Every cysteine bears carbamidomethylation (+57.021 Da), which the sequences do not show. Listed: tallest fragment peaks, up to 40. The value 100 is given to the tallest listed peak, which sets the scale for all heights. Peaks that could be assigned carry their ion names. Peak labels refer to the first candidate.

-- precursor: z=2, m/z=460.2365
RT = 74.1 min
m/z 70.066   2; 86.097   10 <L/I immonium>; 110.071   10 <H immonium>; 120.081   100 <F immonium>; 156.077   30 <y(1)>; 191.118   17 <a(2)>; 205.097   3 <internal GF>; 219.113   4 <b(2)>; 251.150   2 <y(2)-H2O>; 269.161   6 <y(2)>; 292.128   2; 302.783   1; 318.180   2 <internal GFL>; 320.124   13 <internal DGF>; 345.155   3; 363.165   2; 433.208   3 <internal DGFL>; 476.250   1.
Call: FADGFLIH (less likely)

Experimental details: Sample from Saccharomyces cerevisiae. Sample conditions: medium: YPD. Digestion of the proteins employed trypsin. The mass spectrometer used for acquisition was Q Exactive HF.